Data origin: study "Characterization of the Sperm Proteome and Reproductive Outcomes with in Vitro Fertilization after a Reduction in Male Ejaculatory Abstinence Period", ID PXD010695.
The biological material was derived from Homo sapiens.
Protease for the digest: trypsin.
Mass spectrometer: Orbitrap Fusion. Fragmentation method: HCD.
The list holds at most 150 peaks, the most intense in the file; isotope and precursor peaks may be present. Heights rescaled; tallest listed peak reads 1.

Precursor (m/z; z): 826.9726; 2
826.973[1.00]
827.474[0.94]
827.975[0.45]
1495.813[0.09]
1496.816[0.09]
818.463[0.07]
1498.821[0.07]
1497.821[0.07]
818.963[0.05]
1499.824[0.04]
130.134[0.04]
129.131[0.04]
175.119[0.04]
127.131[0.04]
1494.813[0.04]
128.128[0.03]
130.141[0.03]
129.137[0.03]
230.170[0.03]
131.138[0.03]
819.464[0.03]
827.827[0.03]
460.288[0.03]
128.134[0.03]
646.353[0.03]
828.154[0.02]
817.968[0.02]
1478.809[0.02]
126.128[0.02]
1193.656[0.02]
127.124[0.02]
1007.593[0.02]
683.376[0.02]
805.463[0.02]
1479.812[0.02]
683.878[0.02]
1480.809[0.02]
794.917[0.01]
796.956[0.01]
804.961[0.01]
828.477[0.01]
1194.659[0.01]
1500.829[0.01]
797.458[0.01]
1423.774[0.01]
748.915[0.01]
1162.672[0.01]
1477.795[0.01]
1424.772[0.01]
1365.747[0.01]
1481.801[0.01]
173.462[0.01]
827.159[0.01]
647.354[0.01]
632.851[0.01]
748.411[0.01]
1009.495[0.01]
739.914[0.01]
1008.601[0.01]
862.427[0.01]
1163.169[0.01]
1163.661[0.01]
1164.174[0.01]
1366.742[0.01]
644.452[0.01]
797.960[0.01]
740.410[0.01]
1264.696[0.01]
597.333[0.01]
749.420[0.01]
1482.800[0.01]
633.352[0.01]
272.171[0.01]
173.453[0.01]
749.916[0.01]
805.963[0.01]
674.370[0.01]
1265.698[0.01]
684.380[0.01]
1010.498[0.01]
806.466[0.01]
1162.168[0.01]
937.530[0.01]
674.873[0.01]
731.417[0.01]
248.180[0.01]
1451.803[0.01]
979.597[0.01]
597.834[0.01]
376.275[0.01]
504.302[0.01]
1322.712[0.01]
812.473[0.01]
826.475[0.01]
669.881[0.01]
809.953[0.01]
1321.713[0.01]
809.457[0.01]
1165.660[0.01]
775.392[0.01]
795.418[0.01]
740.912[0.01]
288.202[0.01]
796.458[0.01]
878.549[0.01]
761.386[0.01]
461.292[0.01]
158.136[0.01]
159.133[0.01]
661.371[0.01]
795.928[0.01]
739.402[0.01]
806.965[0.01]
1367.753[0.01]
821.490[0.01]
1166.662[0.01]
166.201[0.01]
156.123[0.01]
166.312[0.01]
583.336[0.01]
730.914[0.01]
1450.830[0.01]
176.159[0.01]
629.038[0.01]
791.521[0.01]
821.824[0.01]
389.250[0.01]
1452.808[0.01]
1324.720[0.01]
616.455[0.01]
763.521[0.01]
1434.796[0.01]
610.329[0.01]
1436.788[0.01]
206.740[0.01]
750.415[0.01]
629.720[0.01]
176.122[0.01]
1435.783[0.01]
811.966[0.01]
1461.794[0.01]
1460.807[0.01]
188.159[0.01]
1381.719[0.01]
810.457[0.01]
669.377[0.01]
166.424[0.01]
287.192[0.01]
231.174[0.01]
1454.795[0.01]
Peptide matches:
  (tmt)-GK(tmt)FSEGEATLR [0.99]
Modified residues: a TMT 6/10/11-plex tag on the N-terminus and a TMT 6/10/11-plex tag on K2
Monoisotopic mass: 1651.9299 Da
Share of listed intensity explained: 78%
Bonds covered: 9 of 10
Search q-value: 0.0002
Protein match: Glutamine--tRNA ligase (QARS1, P47897)
Neutral mass: 1651.931 Da
Assignments:
reporter	126.128
reporter	127.124
reporter	127.131
reporter	128.128
reporter	128.134
reporter	129.131
reporter	129.137
reporter	130.134
reporter	130.141
reporter	131.138
y1+	175.119
y1+ 13C	176.122
cleaved tag	230.170
cleaved tag 13C	231.174
b1+	287.192
y2+	288.202
y3+	389.250
y4+	460.288
y4+ 13C	461.292
b5++	504.302
b7++	597.333
b7++ 13C	597.834
a2+	616.455
b8++	632.851
b8++ 13C	633.352
b2+	644.452
y6+	646.353
y6+ 13C	647.354
b9-H2O++	674.370
b9-H2O++ 13C	674.873
b9++	683.376
b9++ 13C	683.878
b9++ 13C2	684.380
b10-H2O++	730.914
b10-H2O++ 13C	731.417
b10++	739.914
b10++ 13C	740.410
b10++ 13C2	740.912
a3+	763.521
y7+	775.392
b3+	791.521
prec-H2O++	817.968
prec-NH3++	818.463
prec-NH3++ 13C	818.963
prec-NH3++ 13C2	819.464
prec++	826.973
prec++ 13C	827.474
prec++ 13C2	827.975
prec++ 13C3	828.477
y8+	862.427
b4+	878.549
a5+	979.597
b5+	1007.593
b5+ 13C	1008.601
y9+	1009.495
y9+ 13C	1010.498
a7+	1165.660
a7+ 13C	1166.662
b7+	1193.656
b7+ 13C	1194.659
b8+	1264.696
b8+ 13C	1265.698
b9+	1365.747
b9+ 13C	1366.742
b9+ 13C2	1367.753
b10-H2O+	1460.807
b10-NH3+	1461.794